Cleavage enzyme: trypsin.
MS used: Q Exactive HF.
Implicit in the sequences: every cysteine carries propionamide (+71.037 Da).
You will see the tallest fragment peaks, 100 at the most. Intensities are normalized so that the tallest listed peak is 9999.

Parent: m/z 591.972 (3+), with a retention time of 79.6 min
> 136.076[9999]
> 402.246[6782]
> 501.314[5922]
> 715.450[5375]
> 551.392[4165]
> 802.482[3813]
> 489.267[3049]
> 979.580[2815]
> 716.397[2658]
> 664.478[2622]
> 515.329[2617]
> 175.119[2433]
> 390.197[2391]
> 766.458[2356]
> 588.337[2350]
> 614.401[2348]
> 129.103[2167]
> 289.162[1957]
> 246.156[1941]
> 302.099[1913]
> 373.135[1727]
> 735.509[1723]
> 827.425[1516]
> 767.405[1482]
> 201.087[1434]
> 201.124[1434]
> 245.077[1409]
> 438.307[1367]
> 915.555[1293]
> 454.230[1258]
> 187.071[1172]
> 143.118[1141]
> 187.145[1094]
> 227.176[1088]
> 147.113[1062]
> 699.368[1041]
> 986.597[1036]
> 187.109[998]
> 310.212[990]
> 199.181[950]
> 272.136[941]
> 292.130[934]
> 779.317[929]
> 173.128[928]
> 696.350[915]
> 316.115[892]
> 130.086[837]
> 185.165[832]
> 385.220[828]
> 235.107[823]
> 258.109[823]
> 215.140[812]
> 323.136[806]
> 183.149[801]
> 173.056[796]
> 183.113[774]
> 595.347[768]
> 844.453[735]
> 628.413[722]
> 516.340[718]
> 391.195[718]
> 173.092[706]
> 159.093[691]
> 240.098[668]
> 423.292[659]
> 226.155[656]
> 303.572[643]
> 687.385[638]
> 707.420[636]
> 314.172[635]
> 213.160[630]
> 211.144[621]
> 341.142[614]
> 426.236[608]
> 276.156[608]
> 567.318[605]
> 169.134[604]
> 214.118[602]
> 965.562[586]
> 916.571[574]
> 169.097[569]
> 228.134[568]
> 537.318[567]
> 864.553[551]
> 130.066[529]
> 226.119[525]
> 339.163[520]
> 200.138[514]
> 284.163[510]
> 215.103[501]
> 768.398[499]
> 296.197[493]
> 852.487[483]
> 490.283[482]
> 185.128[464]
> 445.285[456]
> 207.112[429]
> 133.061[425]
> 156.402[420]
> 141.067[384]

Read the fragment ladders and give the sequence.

In neutral form, the 3+ precursor at m/z 591.972 has a mass of 1772.894 Da.

Here is the y series, read from the C-terminus and starting from water plus a proton (19.018):
y1 147.113: +128.095 = K
y2 276.156: +129.043 = E
y3 390.197: +114.041 = N
y4 489.267: +99.070 = V
y5 588.337: +99.070 = V
y6 716.397: +128.060 = Q
y7 844.453: +128.056 = Q
Mass difference, last y ion to MH+: 929.45 = a stretch of undetermined residues

b ladder (N-terminus first), start = proton (1.007):
b2 173.056: +172.049 = a gap that may be D + G (this step gives no order)
b4 341.142: +168.086 = a gap that may be A + P (this step gives no order)
b5 454.230: +113.088 = L/I
b6 567.318: +113.088 = L/I
b7 696.350: +129.032 = E
b8 767.405: +71.055 = A

Joining the ladders at b 767.405 and y 844.453: 163.05 = Y

That gives [172.049][168.086]LLEAYQQVVNEK; these steps do not settle the rest. Read L as L or I.

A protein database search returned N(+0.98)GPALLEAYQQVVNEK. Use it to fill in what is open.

The gap of 172.049 is N(+0.98)G, calculated 172.048.
The gap of 168.086 is PA, calculated 168.090.
Whole peptide: calculated 1772.894 Da, measured 1772.894.

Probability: 0.98
Fragment annotation: 147.113 is y1 | 276.156 is y2 | 390.197 is y3 | 489.267 is y4 | 588.337 is y5 | 716.397 is y6 | 844.453 is y7 | 173.056 is b2 | 341.142 is b4 | 454.230 is b5 | 567.318 is b6 | 696.350 is b7 | 767.405 is b8 | 129.103 is y1-H2O | 130.086 is y1-NH3 | 130.066 is y2-NH3++ | 699.368 is y6-NH3 | 827.425 is y7-NH3 | 323.136 is b4-H2O | 426.236 is a5 | 226.119 is internal GPA | 314.172 is internal LEA | 595.347 is internal PALLEA | 136.076 is Y immonium